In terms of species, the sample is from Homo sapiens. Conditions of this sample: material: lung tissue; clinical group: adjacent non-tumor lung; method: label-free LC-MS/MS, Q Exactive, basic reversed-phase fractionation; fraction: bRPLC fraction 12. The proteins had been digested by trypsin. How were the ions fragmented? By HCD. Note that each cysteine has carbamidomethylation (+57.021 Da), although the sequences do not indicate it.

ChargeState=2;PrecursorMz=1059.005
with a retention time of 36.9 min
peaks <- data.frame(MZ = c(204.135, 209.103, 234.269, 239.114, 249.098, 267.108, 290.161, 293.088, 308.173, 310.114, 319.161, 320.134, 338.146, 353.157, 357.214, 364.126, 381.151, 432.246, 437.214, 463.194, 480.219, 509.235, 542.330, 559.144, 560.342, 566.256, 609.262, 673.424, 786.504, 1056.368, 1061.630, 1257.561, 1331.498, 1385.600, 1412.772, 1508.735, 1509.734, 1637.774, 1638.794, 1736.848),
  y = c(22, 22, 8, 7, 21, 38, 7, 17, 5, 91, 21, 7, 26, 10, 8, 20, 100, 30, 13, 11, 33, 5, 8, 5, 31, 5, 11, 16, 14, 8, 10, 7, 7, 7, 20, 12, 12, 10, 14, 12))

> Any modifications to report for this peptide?
Yes, the peptide is modified: carbamylation on the N-terminus.

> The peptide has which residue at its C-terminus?
Lysine (K).

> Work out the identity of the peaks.
204.135 -> y2, 319.161 -> y3, 432.246 -> y4, 560.342 -> y5, 673.424 -> y6, 786.504 -> y7, 1061.630 -> y9, 1508.735 -> y13, 1637.774 -> y14, 1736.848 -> y15, 310.114 -> b2, 381.151 -> b3, 480.219 -> b4, 609.262 -> b5, 1056.368 -> b9, 1331.498 -> b11, 542.330 -> y5-H2O, 353.157 -> a3, 209.103 -> internal HA, 308.173 -> internal HAV, 357.214 -> internal KLD, 437.214 -> internal HAVE, 1509.734 -> y13 M+1

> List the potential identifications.
  [+43.0058]-EHAVEGDCDFQLLKLDGK, probability 0.99